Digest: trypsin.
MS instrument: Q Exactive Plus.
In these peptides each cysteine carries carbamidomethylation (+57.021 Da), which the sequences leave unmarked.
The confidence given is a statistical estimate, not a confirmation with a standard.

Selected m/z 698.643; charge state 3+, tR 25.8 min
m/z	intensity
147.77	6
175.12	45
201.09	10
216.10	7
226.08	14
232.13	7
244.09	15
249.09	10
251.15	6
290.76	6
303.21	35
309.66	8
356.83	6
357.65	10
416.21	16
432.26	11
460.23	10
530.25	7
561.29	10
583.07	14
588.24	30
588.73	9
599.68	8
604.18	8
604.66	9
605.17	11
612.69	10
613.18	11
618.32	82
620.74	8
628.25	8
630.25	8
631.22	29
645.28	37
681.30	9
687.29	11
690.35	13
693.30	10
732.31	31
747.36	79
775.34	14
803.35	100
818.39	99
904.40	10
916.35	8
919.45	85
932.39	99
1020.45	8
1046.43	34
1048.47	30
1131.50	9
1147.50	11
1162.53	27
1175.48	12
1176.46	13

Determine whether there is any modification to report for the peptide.
No modification to report.

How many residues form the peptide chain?
Number of residues: 18.

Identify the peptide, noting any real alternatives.
RMQNDSAENETAEGEEKR
Estimated confidence: near certain

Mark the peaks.
| m/z | ion |
|---|---|
| 175.12 | y1 |
| 303.21 | y2 |
| 432.26 | y3 |
| 561.29 | y4 |
| 618.32 | y5 |
| 309.66 | y5++ |
| 747.36 | y6 |
| 818.39 | y7 |
| 919.45 | y8 |
| 460.23 | y8++ |
| 1162.53 | y10 |
| 416.21 | b3 |
| 530.25 | b4 |
| 645.28 | b5 |
| 732.31 | b6 |
| 803.35 | b7 |
| 932.39 | b8 |
| 1046.43 | b9 |
| 1175.48 | b10 |
| 588.24 | b10++ |
| 628.25 | b5-NH3 |
| 357.65 | b6-H2O++ |
| 630.25 | b11-NH3++ |
| 904.40 | a8 |
| 201.09 | AE internal |
| 216.10 | EN-CO internal |
| 226.08 | EN-H2O internal |
| 244.09 | EN internal |